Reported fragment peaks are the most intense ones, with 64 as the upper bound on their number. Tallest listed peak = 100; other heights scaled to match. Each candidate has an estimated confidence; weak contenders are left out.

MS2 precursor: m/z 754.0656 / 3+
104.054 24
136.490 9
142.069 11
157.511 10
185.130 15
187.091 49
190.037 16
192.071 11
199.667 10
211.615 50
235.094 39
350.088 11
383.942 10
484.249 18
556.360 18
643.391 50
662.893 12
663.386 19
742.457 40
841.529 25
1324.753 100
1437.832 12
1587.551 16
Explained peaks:
104.054,M immonium
185.130,internal AI
235.094,a2
556.360,y5
643.391,y6
662.893,y13²⁺
742.457,y7
841.529,y8
1324.753,y13
1437.832,y14
Putative peptide: MMGDGFAILPSEGIVVSPVRGK - 90%
Modifications: none | Molecular formula: C100H166N26O29S2 | Precursor error: -0.3 ppm | Matched intensity: 58% | Cleavages seen: 6 of 21 | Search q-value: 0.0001 | Precursor neutral mass: 2259.175 Da

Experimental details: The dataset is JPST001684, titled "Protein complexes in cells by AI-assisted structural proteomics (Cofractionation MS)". The sample under study is from Bacillus subtilis subsp. subtilis str. 168. Conditions of this sample: strain: 168. The protease here was trypsin. Note that the instrument was Q Exactive.